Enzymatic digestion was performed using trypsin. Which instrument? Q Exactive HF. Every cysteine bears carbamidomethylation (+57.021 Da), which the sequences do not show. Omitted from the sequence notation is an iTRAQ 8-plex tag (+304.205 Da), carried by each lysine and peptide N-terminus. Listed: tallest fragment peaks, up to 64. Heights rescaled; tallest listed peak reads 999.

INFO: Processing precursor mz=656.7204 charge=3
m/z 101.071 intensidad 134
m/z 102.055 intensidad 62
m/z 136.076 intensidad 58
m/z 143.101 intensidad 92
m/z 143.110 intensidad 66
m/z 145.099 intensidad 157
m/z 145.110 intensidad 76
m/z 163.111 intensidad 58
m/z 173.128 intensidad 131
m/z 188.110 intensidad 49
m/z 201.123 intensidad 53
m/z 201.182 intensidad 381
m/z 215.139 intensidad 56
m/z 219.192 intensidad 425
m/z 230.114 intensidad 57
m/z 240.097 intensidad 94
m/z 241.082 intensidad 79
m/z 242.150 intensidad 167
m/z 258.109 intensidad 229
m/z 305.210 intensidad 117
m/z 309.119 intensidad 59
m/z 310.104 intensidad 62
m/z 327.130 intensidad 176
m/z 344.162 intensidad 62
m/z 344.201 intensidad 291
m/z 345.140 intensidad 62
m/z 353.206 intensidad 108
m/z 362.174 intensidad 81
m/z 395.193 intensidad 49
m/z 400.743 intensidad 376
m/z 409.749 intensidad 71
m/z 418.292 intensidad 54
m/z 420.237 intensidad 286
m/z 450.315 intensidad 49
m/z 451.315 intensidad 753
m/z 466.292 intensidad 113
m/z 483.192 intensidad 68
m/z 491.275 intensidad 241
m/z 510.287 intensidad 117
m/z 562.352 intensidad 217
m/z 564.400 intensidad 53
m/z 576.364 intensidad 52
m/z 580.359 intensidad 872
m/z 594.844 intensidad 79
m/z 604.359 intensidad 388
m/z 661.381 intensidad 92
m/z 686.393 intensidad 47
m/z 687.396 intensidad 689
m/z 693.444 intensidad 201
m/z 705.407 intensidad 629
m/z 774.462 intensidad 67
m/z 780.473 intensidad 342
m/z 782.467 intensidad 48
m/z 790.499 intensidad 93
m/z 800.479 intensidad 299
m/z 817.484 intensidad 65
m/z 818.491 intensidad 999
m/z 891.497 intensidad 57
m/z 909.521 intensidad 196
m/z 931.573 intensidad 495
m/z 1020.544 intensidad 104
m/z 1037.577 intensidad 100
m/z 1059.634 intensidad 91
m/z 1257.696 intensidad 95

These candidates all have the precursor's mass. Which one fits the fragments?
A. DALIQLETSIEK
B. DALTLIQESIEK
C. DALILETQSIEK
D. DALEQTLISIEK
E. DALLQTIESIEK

B (DALTLIQESIEK).

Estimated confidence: near certain
Peak labels: b5 at 818.491, y2 at 580.359, y1 at 451.315, b4-H2O at 687.396, b4 at 705.407, b6 at 931.573, b3 at 604.359, y4 at 780.473, b5-H2O at 800.479, b1 at 420.237, b2 at 491.275, internal-QE at 258.109, y2-H2O at 562.352, y3 at 693.444, y5 at 909.521, internal-QES-H2O at 327.130, internal-IQ at 242.150, imm(Q) at 101.071, internal-SI-CO at 173.128, cleaved tag at 305.210, y6-H2O(2+) at 510.287, y6-NH3 at 1020.544, y6 at 1037.577, b9-H2O at 1257.696, internal-QE-H2O at 240.097, a5 at 790.499, b7 at 1059.634, internal-QES at 345.140, imm(E) at 102.055, internal-QE-CO at 230.114, y5-H2O at 891.497, internal-LT at 215.139, internal-SI at 201.123, a3 at 576.364